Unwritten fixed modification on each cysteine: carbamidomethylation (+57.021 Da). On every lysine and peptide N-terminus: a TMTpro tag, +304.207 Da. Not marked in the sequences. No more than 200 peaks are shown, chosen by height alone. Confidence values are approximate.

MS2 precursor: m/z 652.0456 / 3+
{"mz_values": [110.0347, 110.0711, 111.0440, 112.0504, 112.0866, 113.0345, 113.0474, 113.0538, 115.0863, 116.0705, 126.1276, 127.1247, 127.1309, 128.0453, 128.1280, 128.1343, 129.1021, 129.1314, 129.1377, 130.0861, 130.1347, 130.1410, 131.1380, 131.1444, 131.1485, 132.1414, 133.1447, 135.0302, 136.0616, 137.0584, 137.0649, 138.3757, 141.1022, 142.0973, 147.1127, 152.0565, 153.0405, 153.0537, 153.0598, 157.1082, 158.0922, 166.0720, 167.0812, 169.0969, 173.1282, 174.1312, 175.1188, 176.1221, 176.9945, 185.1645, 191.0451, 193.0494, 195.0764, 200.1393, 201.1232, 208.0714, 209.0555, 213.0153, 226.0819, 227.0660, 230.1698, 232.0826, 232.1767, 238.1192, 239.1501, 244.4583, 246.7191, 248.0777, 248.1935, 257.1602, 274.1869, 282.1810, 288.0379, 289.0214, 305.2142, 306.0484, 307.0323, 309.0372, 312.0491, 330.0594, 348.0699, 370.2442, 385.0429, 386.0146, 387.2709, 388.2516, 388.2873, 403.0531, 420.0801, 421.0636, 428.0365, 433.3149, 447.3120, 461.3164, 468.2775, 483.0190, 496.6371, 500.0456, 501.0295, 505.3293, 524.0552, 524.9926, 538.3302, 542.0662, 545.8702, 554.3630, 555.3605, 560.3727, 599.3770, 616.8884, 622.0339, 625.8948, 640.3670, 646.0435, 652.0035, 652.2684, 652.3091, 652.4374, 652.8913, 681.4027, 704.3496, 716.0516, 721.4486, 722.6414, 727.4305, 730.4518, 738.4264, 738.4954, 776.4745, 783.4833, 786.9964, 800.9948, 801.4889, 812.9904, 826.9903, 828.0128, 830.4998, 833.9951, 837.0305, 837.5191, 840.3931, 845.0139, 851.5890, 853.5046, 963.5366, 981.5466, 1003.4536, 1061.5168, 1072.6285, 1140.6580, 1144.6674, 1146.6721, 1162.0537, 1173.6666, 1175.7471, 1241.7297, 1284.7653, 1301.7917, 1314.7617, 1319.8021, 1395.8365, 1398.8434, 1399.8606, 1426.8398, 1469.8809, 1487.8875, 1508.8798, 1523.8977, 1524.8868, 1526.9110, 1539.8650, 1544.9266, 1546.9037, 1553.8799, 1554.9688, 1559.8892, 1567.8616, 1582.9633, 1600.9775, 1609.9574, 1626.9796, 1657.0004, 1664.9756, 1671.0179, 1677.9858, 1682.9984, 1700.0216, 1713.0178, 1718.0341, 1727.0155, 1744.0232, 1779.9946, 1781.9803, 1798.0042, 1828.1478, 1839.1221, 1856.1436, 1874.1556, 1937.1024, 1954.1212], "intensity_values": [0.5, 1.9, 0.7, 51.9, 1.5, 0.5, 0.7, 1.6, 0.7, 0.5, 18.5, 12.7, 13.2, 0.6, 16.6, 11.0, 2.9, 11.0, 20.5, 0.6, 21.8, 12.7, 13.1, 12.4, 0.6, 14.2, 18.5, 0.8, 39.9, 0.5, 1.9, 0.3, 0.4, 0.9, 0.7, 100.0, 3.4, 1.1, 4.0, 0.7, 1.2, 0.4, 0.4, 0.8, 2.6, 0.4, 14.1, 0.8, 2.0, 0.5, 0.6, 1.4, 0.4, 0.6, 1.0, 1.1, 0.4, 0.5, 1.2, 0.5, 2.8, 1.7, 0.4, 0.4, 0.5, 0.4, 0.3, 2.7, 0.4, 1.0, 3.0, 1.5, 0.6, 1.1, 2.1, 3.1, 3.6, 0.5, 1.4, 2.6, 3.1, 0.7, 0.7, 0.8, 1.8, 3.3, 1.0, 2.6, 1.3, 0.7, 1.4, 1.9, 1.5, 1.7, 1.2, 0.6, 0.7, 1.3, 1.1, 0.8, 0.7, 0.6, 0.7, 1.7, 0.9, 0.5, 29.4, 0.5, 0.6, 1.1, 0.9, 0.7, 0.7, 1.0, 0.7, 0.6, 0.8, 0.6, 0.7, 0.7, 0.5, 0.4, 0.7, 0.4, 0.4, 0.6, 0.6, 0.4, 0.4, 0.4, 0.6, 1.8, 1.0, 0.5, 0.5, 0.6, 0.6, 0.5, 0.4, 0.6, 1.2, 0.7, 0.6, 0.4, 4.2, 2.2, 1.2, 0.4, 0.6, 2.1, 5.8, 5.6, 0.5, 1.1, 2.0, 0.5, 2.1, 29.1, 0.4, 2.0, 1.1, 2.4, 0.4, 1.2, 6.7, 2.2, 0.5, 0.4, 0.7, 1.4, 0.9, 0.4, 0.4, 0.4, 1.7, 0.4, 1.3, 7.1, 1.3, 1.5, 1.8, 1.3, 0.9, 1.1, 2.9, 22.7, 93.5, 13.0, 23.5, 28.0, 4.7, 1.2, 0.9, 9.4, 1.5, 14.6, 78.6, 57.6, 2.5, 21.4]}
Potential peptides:
#1 RKPGAGGS(ph)PALVR | 0.90
Mods: phosphorylation on S8
Calculated mass: 1953.1170 Da
Precursor error: -1.1 ppm
Matched intensity: 33%
Bonds covered: 8 of 12
Protein match: MAP7 domain-containing protein 1 (Map7d1, A0A8I5ZM56)
Protein positions: 394-406
Taxon: Rattus norvegicus
Order taken from the database: P3-G6, P9-A10
Assignments: 112.09 (immonium R-NH3); 126.13 (reporter); 127.12 (reporter); 127.13 (reporter); 128.13 (reporter); 128.13 (reporter); 129.13 (reporter); 129.14 (reporter); 130.13 (reporter); 130.14 (reporter); 131.14 (reporter); 131.14 (reporter); 131.15 (reporter); 132.14 (reporter); 133.14 (reporter); 157.11 (y1-H2O); 158.09 (y1-NH3); 175.12 (y1); 176.12 (y1 M+1); 257.16 (y2-NH3); 274.19 (y2); 305.21 (cleaved tag); 370.24 (y3-NH3); 387.27 (y3); 447.31 (b2^2+); 461.32 (b1); 538.33 (y5-NH3); 555.36 (y5); 616.89 (b7^2+); 646.04 (precursor-H2O^3+); 681.40 (y7-H3PO4); 704.35 (y6-H2O); 738.43 (y8-H3PO4); 963.54 (y11-H3PO4); 1061.52 (y11); 1175.75 (b6); 1301.79 (b8-H3PO4); 1395.84 (y12-H3PO4); 1398.84 (b9-H3PO4); 1469.88 (b10-H3PO4); 1539.87 (a10); 1567.86 (b10); 1582.96 (b11-H3PO4); 1779.99 (b12); 1954.12 (precursor)

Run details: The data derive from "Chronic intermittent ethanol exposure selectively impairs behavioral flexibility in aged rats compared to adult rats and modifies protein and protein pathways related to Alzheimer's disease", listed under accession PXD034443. The origin of the sample is Rattus norvegicus. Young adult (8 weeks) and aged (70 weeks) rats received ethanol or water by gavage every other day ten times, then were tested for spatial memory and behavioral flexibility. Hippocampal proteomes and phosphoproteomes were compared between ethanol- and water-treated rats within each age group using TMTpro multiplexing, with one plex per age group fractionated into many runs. Sample details: material: hippocampus; time: young adult (8 weeks old at start); extract: phosphopeptide enrichment; tmt mix: ethanol gavage and water gavage rats; fraction: 10. The digesting enzyme was trypsin. Which instrument? Q Exactive HF.